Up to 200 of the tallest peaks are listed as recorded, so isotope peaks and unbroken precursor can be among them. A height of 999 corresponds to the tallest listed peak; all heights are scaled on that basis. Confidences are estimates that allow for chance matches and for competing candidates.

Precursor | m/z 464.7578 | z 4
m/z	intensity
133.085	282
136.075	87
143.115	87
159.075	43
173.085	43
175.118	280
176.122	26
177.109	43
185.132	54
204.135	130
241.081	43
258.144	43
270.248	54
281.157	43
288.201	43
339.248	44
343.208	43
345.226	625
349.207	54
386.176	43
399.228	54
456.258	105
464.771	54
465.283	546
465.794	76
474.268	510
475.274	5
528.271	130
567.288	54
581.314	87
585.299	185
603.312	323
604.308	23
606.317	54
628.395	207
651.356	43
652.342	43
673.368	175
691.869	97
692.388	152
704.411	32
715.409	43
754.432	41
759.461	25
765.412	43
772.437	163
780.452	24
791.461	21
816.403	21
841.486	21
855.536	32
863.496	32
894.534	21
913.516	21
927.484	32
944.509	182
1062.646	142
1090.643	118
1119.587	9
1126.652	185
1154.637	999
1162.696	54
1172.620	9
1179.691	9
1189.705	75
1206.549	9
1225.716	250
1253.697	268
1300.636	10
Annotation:
- 175.118: y1
- 176.122: y1 M+1
- 288.201: y2
- 345.226: y3
- 399.228: b3
- 456.258: y4-H2O
- 474.268: y4
- 475.274: y4 M+1
- 528.271: b4
- 585.299: y5-H2O
- 603.312: y5
- 691.869: b11^2
- 927.484: b7-NH3
- 944.509: b7
- 1154.637: b9
- 1189.705: b10-CH4SO
- 1253.697: b10
Leading candidate: RLEEM(ox)LRPLVEEGLR 99%
Mods: oxidation on M5
Elemental formula: C79H138N24O25S
Calculated mass: 1854.9986 Da
Bonds covered: 9 of 14
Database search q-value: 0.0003
Species: Homo sapiens
Neutral mass: 1855.002 Da
Stretches of unproven order: R1-E3, M5-R7, P8-L9

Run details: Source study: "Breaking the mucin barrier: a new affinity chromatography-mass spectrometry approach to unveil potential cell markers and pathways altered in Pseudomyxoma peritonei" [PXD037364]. Species in the dataset: Homo sapiens and Trypanosoma cruzi cruzi. Proteins were cut into peptides with trypsin. The spectra were recorded on TripleTOF 6600.